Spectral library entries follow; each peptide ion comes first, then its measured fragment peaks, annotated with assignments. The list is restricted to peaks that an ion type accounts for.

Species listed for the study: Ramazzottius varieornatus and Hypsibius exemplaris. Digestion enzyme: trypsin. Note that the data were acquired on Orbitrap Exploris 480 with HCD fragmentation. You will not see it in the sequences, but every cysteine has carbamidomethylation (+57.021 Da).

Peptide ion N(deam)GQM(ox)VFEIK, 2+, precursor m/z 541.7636
{120.081, 9.8} <Imm-F>;
{129.102, 38.5} <y1-H2O>;
{130.086, 51.2} <y1-NH3>;
{145.061, 19.1} <a2>;
{147.113, 100.0} <y1>;
{173.056, 31.5} <b2>;
{186.088, 13.1} <GQ internal>;
{219.116, 8.1} <M(ox)V-CO internal>;
{242.187, 9.6} <y2-H2O>;
{247.111, 7.8} <M(ox)V internal>;
{247.145, 6.5} <VF internal>;
{260.197, 95.5} <y2>;
{273.121, 6.7} <a3>;
{277.118, 22.1} <FE internal>;
{283.104, 33.0} <b3-H2O>;
{301.114, 38.2} <b3>;
{333.122, 6.0} <GQM(ox) internal>;
{371.228, 33.8} <y3-H2O>;
{376.188, 17.7} <VFE internal>;
{384.152, 7.8} <b4-CH4SO>;
{389.241, 30.7} <y3>;
{430.139, 25.9} <b4-H2O>;
{431.128, 9.3} <b4-NH3>;
{446.732, 19.7} <y7-H2O^2>;
{448.149, 18.3} <b4>;
{455.739, 8.7} <y7^2>;
{475.737, 6.4} <y8-NH3^2>;
{483.218, 11.9} <b5-CH4SO>;
{509.764, 10.3} <parent-CH4SO^2>;
{523.221, 11.6} <M(ox)VFE internal>;
{530.196, 6.9} <b5-NH3>;
{536.308, 92.5} <y4>;
{547.218, 8.6} <b5>;
{635.376, 67.5} <y5>;
{694.286, 5.9} <b6>;
{718.414, 43.4} <y6-CH4SO>;
{759.336, 9.8} <b7-CH4SO>;
{782.412, 62.6} <y6>;
{823.331, 8.2} <b7>;
{893.445, 6.4} <y7-NH3>;
{903.497, 12.5} <y8-CH4SO>;
{950.460, 10.6} <y8-NH3>;
{967.490, 25.3} <y8>
Estimated confidence: confident, 99%